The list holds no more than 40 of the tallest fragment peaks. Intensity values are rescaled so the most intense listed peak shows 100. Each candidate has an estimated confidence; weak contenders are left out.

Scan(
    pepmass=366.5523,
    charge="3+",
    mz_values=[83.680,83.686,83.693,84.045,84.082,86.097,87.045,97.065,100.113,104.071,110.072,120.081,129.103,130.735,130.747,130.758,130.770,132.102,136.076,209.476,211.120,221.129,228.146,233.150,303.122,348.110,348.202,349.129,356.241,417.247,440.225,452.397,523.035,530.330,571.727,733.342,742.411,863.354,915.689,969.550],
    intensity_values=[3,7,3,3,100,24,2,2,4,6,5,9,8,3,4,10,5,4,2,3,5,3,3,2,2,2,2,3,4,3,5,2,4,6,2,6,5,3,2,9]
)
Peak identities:
ion	m/z
E-H2O immonium	84.045
K-NH3 immonium	84.082
L/I immonium	86.097
y1+	132.102
b3+	356.241
y3+	417.247
y4+	530.330
y6+	742.411
y8+	969.550
Interpretation: KARPDLERI [99%]
Molecular formula: C47H84N16O14; Calculated monoisotopic mass: 1096.6353 Da; Error: -0.2 ppm; From protein: Sterile alpha motif domain-containing protein 1 (SAMD1, Q6SPF0); Position in protein: 46-54; Organism: Homo sapiens; Observed mass: 1096.635 Da; Residues whose order the peaks leave open: A2-R3, P4-D5, E7-R8

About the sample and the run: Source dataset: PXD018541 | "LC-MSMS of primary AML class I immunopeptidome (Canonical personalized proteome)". Species of origin: Homo sapiens. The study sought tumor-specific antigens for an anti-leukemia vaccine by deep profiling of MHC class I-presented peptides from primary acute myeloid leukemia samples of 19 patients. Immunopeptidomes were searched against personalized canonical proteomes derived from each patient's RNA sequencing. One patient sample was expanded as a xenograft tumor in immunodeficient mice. Sample conditions: material: leukemic blasts; clinical group: acute myeloid leukemia; extract: MHC class I peptides. No protease was added before measurement. Analysis was carried out on Q Exactive HF.